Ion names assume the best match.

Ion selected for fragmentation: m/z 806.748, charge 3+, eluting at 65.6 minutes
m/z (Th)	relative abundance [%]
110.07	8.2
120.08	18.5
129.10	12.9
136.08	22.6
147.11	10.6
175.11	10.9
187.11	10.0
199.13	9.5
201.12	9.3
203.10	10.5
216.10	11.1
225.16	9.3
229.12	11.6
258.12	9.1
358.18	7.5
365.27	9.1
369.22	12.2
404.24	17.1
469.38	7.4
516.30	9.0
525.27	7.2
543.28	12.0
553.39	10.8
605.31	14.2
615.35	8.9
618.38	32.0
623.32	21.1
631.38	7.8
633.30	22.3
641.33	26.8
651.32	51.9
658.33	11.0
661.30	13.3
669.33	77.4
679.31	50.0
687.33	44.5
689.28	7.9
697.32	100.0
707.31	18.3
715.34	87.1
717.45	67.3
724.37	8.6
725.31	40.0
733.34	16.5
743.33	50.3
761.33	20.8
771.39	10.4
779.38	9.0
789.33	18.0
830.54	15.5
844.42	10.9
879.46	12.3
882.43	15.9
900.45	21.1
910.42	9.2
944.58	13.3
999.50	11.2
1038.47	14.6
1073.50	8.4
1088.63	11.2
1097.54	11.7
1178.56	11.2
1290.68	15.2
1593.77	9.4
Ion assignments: y(6) at 618.38 | y(7) at 717.45 | y(8) at 830.54 | y(9) at 944.58 | y(10)++ at 516.30 | y(11) at 1088.63 | y(13) at 1290.68 | b(6) at 543.28 | b(8) at 771.39 | b(9) at 900.45 | b(10) at 999.50 | b(6)-H2O at 525.27 | b(9)-H2O at 882.43
Sequence: LGSADVVEEVESDGSNIVTITGVK, probability 90%
Calculated mass: 2417.2173 Da; Share of listed intensity explained: 19%; Backbone bonds with an ion: 11 of 23; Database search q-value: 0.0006; Observed mass: 2417.222 Da; Order not fixed by the main ion series: L1-V6, V7-E8, S12-D13, T19-K24

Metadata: Protein cleavage by trypsin.